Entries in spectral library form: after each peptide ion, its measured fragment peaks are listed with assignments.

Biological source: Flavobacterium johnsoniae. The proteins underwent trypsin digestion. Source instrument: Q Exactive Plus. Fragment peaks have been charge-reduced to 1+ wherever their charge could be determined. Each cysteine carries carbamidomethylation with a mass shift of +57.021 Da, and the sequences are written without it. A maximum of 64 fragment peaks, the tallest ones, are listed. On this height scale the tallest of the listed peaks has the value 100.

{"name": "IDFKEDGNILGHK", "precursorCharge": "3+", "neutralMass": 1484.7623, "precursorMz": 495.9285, "ms2": [[110.07, 29, "immonium H"], [119.05, 3], [120.08, 29, "immonium F"], [129.10, 100, "y1-H2O+"], [130.09, 10, "y1-NH3+"], [136.08, 73], [143.12, 20], [147.11, 17, "y1+"], [156.08, 3], [167.09, 6], [171.11, 5], [173.09, 5], [183.11, 7], [187.14, 7], [195.09, 12], [201.09, 4], [201.12, 12, "a2+"], [204.13, 6], [207.11, 66], [229.12, 9, "b2+"], [235.11, 35], [240.13, 5], [266.16, 5, "y2-H2O+"], [276.17, 10], [284.17, 10, "y2+"], [308.17, 5, "int. LGH"], [314.17, 7], [315.17, 7], [323.18, 4, "y3-H2O+"], [332.19, 12], [341.19, 28, "y3+"], [373.19, 4], [405.21, 4, "int. FKE"], [436.27, 4, "y4-H2O+"], [445.28, 7], [454.28, 26, "y4+"], [502.23, 5], [520.24, 10, "int. DFKE"], [547.29, 4, "y10-NH3++"], [558.36, 13], [566.75, 4], [567.37, 4, "y5+"], [609.35, 8], [621.79, 5], [669.39, 4], [686.84, 12, "y12++"], [687.39, 18], [694.84, 5], [706.35, 8], [730.44, 5], [738.42, 16, "y7+"], [758.44, 58], [820.42, 5], [821.42, 6], [853.45, 23, "y8+"], [919.42, 5, "b8+"], [920.48, 3], [964.48, 11, "y9-H2O+"], [982.49, 28, "y9+"], [1110.59, 12, "y10+"], [1257.65, 18, "y11+"], [1260.58, 16], [1354.67, 6, "y12-H2O+"], [1357.68, 7]]}
Match confidence: 99%